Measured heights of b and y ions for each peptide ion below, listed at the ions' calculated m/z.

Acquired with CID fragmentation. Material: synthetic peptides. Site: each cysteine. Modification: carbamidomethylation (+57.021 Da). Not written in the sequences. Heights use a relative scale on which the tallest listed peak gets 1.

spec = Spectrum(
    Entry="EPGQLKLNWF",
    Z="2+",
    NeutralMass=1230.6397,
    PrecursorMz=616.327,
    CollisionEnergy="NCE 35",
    Mz=[227.103, 284.124, 352.166, 383.727, 412.183, 466.208, 474.769, 503.279, 525.267, 533.788, 551.806, 579.293, 653.362, 707.388, 766.446, 820.472, 880.489, 948.530, 1005.552, 1066.568],
    int=[0.001, 0.012, 0.263, 0.003, 0.019, 0.080, 0.008, 0.073, 1.000, 0.209, 0.010, 0.059, 0.005, 0.173, 0.012, 0.097, 0.028, 0.003, 0.016, 0.030],
    annotation=["b2", "b3", "y2", "b7(2+)", "b4", "y3", "y7(2+)", "y8(2+)", "b5", "b9(2+)", "y9(2+)", "y4", "b6", "y5", "b7", "y6", "b8", "y7", "y8", "b9"]
)

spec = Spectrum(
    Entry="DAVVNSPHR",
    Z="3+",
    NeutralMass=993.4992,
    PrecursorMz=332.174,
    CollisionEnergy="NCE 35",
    Mz=[156.593, 175.119, 187.071, 248.635, 286.140, 305.656, 312.178, 355.191, 385.208, 404.725, 409.231, 410.701, 440.243, 496.263, 499.251, 586.283, 610.306, 683.336],
    int=[0.029, 0.068, 0.238, 0.021, 0.178, 0.079, 0.123, 1.000, 0.050, 0.882, 0.026, 0.041, 0.022, 0.010, 0.002, 0.002, 0.018, 0.002],
    annotation=["y2(2+)", "y1", "b2", "y4(2+)", "b3", "y5(2+)", "y2", "y6(2+)", "b4", "y7(2+)", "y3", "b8(2+)", "y8(2+)", "y4", "b5", "b6", "y5", "b7"]
)

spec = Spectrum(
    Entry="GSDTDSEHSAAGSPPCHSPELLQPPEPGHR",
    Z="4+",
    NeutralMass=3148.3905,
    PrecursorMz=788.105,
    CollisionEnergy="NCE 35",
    Mz=[233.630, 260.088, 263.805, 298.151, 306.491, 312.178, 344.186, 346.677, 361.135, 369.199, 395.204, 415.152, 457.246, 466.252, 476.162, 486.256, 494.186, 558.215, 563.194, 565.222, 572.317, 585.286, 594.232, 595.295, 601.731, 617.637, 636.838, 649.988, 650.258, 669.598, 685.365, 692.237, 692.347, 698.006, 707.292, 721.685, 744.987, 745.364, 774.375, 778.800, 789.400, 797.410, 820.024, 820.061, 829.296, 847.329, 852.375, 877.426, 890.845, 895.389, 916.328, 917.459, 925.952, 927.740, 930.428, 939.371, 964.111, 974.478, 987.365, 1002.453, 1003.893, 1030.543, 1031.464, 1046.505, 1058.402, 1060.435, 1082.024, 1115.424, 1116.977, 1143.627, 1181.006, 1202.456, 1229.532, 1229.588, 1272.670, 1294.109, 1299.508, 1337.625, 1342.580, 1369.722, 1396.561, 1556.592, 1693.651, 1780.683],
    int=[0.002, 0.001, 0.003, 0.003, 0.003, 0.009, 0.003, 0.026, 0.009, 0.008, 0.450, 0.005, 0.003, 0.320, 0.008, 0.008, 0.010, 0.012, 0.012, 0.006, 0.005, 0.012, 0.006, 0.028, 0.067, 0.014, 0.007, 0.083, 0.083, 0.027, 0.016, 0.251, 0.251, 0.059, 0.179, 0.018, 0.187, 0.187, 0.017, 0.070, 0.001, 0.001, 0.069, 0.069, 0.007, 0.012, 0.003, 0.003, 0.022, 0.006, 0.012, 0.073, 0.026, 0.006, 0.024, 0.007, 0.015, 0.079, 0.023, 0.037, 0.275, 0.016, 0.027, 0.021, 0.042, 0.711, 0.004, 0.017, 0.346, 0.003, 1.000, 0.095, 0.002, 0.002, 0.002, 0.002, 0.005, 0.001, 0.030, 0.001, 0.002, 0.001, 0.001, 0.001],
    annotation=["y4(2+)", "b3", "y7(3+)", "y5(2+)", "y8(3+)", "y2", "y9(3+)", "y6(2+)", "b4", "y3", "y7(2+)", "b8(2+)", "y12(3+)", "y4", "b5", "y13(3+)", "b10(2+)", "b12(2+)", "b6", "b17(3+)", "y10(2+)", "y15(3+)", "b18(3+)", "y5", "b13(2+)", "y16(3+)", "y11(2+)", "y17(3+)", "b14(2+)", "b20(3+)", "y12(2+)", "b7", "y6", "y19(3+)", "b21(3+)", "y20(3+)", "b22(3+)", "y21(3+)", "y22(3+)", "b16(2+)", "y7", "y14(2+)", "b24(3+)", "y23(3+)", "b8", "b17(2+)", "b25(3+)", "y15(2+)", "b18(2+)", "b26(3+)", "b9", "y8", "y16(2+)", "b27(3+)", "y26(3+)", "b19(2+)", "y27(3+)", "y17(2+)", "b10", "y28(3+)", "b20(2+)", "y9", "y29(3+)", "y19(2+)", "b11", "b21(2+)", "y20(2+)", "b12", "b22(2+)", "y10", "b23(2+)", "b13", "b24(2+)", "y23(2+)", "y11", "y24(2+)", "b14", "y25(2+)", "b26(2+)", "y12", "b15", "b16", "b17", "b18"]
)

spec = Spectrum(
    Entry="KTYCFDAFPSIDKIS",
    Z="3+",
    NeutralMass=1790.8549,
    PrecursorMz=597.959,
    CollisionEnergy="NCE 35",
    Mz=[197.110, 219.134, 230.150, 277.126, 288.174, 347.229, 380.216, 393.213, 408.173, 443.692, 453.750, 462.256, 489.269, 517.226, 546.782, 553.244, 565.752, 575.340, 609.268, 620.316, 662.372, 665.810, 700.312, 700.332, 723.324, 759.425, 787.371, 815.339, 832.387, 843.913, 886.376, 906.493, 977.530, 1033.445, 1092.557, 1130.498, 1217.530, 1330.614, 1445.641],
    int=[0.001, 0.014, 0.001, 0.004, 0.001, 0.012, 1.000, 0.013, 0.005, 0.053, 0.091, 0.040, 0.023, 0.305, 0.008, 0.032, 0.045, 0.064, 0.010, 0.006, 0.086, 0.023, 0.013, 0.013, 0.015, 0.433, 0.301, 0.021, 0.014, 0.904, 0.197, 0.050, 0.008, 0.451, 0.002, 0.001, 0.002, 0.001, 0.001],
    annotation=["b3(2+)", "y2", "b2", "b4(2+)", "y5(2+)", "y3", "y7(2+)", "b3", "b6(2+)", "b7(2+)", "y8(2+)", "y4", "y9(2+)", "b8(2+)", "y10(2+)", "b4", "b9(2+)", "y5", "b10(2+)", "y11(2+)", "y6", "b11(2+)", "b5", "y12(2+)", "b12(2+)", "y7", "b13(2+)", "b6", "y14(2+)", "b14(2+)", "b7", "y8", "y9", "b8", "y10", "b9", "b10", "b11", "b12"]
)

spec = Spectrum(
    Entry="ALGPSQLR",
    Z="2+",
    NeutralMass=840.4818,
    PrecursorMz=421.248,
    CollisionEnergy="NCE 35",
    Mz=[175.119, 185.128, 242.150, 252.150, 288.203, 300.677, 329.188, 339.203, 385.730, 416.262, 426.235, 503.294, 554.293, 600.346, 657.368, 667.377, 770.452],
    int=[0.022, 0.251, 0.078, 0.006, 0.035, 0.142, 0.751, 0.003, 0.096, 0.009, 0.001, 0.034, 0.017, 0.169, 1.000, 0.019, 0.001],
    annotation=["y1", "b2", "b3", "y4(2+)", "y2", "y5(2+)", "y6(2+)", "b4", "y7(2+)", "y3", "b5", "y4", "b6", "y5", "y6", "b7", "y7"]
)

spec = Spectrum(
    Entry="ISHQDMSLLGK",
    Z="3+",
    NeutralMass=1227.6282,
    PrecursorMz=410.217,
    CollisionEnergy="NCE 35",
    Mz=[147.113, 201.123, 204.134, 215.655, 233.624, 259.171, 291.138, 317.218, 324.691, 338.182, 356.658, 382.205, 400.174, 430.302, 446.234, 456.716, 466.241, 513.258, 514.763, 517.334, 541.769, 558.279, 581.268, 648.375, 712.308, 763.402, 799.340, 891.460, 912.424],
    int=[0.022, 0.044, 0.106, 0.038, 0.012, 0.067, 0.187, 0.379, 0.026, 0.049, 0.171, 0.050, 0.134, 0.317, 0.062, 0.077, 0.028, 0.051, 0.115, 0.814, 0.018, 1.000, 0.137, 0.084, 0.070, 0.047, 0.084, 0.014, 0.035],
    annotation=["y1", "b2", "y2", "y4(2+)", "b4(2+)", "y5(2+)", "b5(2+)", "y3", "y6(2+)", "b3", "b6(2+)", "y7(2+)", "b7(2+)", "y4", "y8(2+)", "b8(2+)", "b4", "b9(2+)", "y9(2+)", "y5", "b10(2+)", "y10(2+)", "b5", "y6", "b6", "y7", "b7", "y8", "b8"]
)

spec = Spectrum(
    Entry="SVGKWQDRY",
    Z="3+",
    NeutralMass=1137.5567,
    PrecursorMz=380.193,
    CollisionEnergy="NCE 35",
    Mz=[182.081, 187.108, 227.108, 244.129, 338.182, 372.224, 401.198, 448.225, 453.209, 476.735, 479.249, 526.270, 558.303, 581.268, 686.362, 767.347],
    int=[0.014, 0.077, 0.001, 0.002, 0.004, 0.007, 0.001, 0.001, 0.003, 1.000, 0.026, 0.011, 0.001, 0.001, 0.001, 0.004],
    annotation=["y1", "b2", "y3(2+)", "b3", "y2", "b4", "b7(2+)", "y6(2+)", "y3", "y7(2+)", "b8(2+)", "y8(2+)", "b5", "y4", "b6", "y5"]
)

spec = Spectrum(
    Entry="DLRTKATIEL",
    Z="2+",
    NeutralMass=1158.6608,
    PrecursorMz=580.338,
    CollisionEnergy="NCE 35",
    Mz=[229.118, 261.145, 307.685, 343.203, 374.229, 385.219, 388.232, 393.727, 450.269, 466.282, 475.276, 486.267, 514.790, 522.824, 546.313, 614.362, 674.408, 685.399, 775.456, 786.447, 899.531, 931.557, 1028.573, 1044.641],
    int=[0.009, 0.065, 0.001, 0.005, 0.022, 0.059, 0.004, 0.011, 0.053, 0.048, 0.015, 0.041, 0.226, 1.000, 0.010, 0.063, 0.005, 0.064, 0.016, 0.041, 0.167, 0.005, 0.009, 0.001],
    annotation=["b2", "y2", "b5(2+)", "b6(2+)", "y3", "b3", "y7(2+)", "b7(2+)", "b8(2+)", "y8(2+)", "y4", "b4", "b9(2+)", "y9(2+)", "y5", "b5", "y6", "b6", "y7", "b7", "b8", "y8", "b9", "y9"]
)

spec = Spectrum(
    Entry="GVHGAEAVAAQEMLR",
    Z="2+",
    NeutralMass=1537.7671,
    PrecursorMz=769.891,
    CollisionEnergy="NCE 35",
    Mz=[288.203, 294.156, 351.178, 419.243, 422.215, 432.222, 459.247, 496.251, 548.286, 551.257, 559.287, 622.294, 623.316, 626.293, 676.345, 682.835, 691.846, 721.363, 741.380, 747.382, 792.400, 818.419, 863.437, 917.487, 988.524, 991.496, 1117.567, 1120.538, 1188.604, 1245.626, 1251.579, 1364.663, 1382.685],
    int=[0.018, 0.060, 0.044, 0.045, 0.077, 0.001, 0.003, 0.001, 0.073, 0.142, 0.003, 0.178, 0.039, 0.003, 0.123, 0.040, 1.000, 0.318, 0.020, 0.263, 0.196, 0.543, 0.103, 0.293, 0.332, 0.067, 0.266, 0.049, 0.136, 0.405, 0.023, 0.045, 0.007],
    annotation=["y2", "b3", "b4", "y3", "b5", "b10(2+)", "y8(2+)", "b11(2+)", "y4", "b6", "y10(2+)", "b7", "y12(2+)", "b13(2+)", "y5", "b14(2+)", "y13(2+)", "b8", "y14(2+)", "y6", "b9", "y7", "b10", "y8", "y9", "b11", "y10", "b12", "y11", "y12", "b13", "b14", "y13"]
)

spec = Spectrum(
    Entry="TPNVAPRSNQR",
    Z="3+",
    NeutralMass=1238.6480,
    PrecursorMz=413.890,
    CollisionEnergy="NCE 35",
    Mz=[152.092, 175.119, 199.108, 209.114, 303.178, 313.151, 330.680, 368.709, 379.207, 417.220, 464.260, 469.246, 483.256, 504.252, 521.281, 533.275, 569.807, 580.309, 757.406, 828.443],
    int=[0.002, 0.016, 0.137, 0.003, 0.011, 0.040, 0.015, 0.015, 0.220, 0.002, 0.393, 0.030, 0.028, 0.053, 1.000, 0.023, 0.483, 0.006, 0.008, 0.001],
    annotation=["y2(2+)", "y1", "b2", "y3(2+)", "y2", "b3", "y5(2+)", "b7(2+)", "y6(2+)", "y3", "y8(2+)", "b9(2+)", "b5", "y4", "y9(2+)", "b10(2+)", "y10(2+)", "b6", "y6", "y7"]
)

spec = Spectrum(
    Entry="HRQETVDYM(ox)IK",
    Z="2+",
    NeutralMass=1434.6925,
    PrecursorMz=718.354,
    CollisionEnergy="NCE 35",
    Mz=[260.197, 294.167, 343.165, 376.196, 407.232, 422.226, 433.709, 443.223, 515.241, 551.268, 570.296, 588.759, 645.301, 652.316, 685.323, 751.385, 784.391, 866.411, 885.439, 1014.481, 1029.475, 1142.540, 1176.510, 1289.594, 1298.641],
    int=[0.050, 0.048, 0.027, 0.005, 0.042, 0.015, 0.024, 0.020, 0.139, 0.116, 0.681, 0.551, 0.249, 0.052, 0.145, 0.101, 0.015, 1.000, 0.070, 0.025, 0.100, 0.042, 0.094, 0.050, 0.002],
    annotation=["y2", "b2", "y5(2+)", "b6(2+)", "y3", "b3", "b7(2+)", "y7(2+)", "b8(2+)", "b4", "y4", "b9(2+)", "b10(2+)", "b5", "y5", "b6", "y6", "b7", "y7", "y8", "b8", "y9", "b9", "b10", "y10"]
)

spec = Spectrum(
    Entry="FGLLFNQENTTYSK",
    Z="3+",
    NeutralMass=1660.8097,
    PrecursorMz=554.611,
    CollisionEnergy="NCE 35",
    Mz=[199.108, 205.097, 234.145, 249.632, 300.155, 318.181, 357.177, 397.208, 421.698, 431.265, 485.727, 498.256, 578.334, 616.283, 672.825, 692.377, 713.346, 757.878, 820.435, 842.389, 949.478, 970.448, 1063.521, 1164.568],
    int=[0.021, 0.095, 0.088, 0.012, 0.020, 0.401, 0.007, 0.096, 0.065, 0.850, 0.046, 0.403, 1.000, 0.110, 0.042, 0.212, 0.095, 0.043, 0.151, 0.028, 0.057, 0.006, 0.058, 0.001],
    annotation=["y3(2+)", "b2", "y2", "y4(2+)", "y5(2+)", "b3", "y6(2+)", "y3", "y7(2+)", "b4", "y8(2+)", "y4", "b5", "y10(2+)", "y11(2+)", "b6", "y6", "y13(2+)", "b7", "y7", "b8", "y8", "b9", "b10"]
)

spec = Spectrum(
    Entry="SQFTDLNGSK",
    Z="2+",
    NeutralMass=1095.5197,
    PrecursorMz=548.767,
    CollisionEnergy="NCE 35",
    Mz=[216.098, 234.145, 291.166, 317.164, 363.166, 405.209, 441.222, 464.214, 505.251, 518.293, 579.241, 633.320, 692.325, 734.368, 806.368, 863.389, 881.436, 950.421, 1009.495],
    int=[0.282, 0.005, 0.028, 0.001, 0.111, 0.044, 0.018, 0.037, 0.030, 0.058, 0.029, 0.098, 0.019, 0.293, 0.018, 0.033, 1.000, 0.019, 0.001],
    annotation=["b2", "y2", "y3", "y6(2+)", "b3", "y4", "y8(2+)", "b4", "y9(2+)", "y5", "b5", "y6", "b6", "y7", "b7", "b8", "y8", "b9", "y9"]
)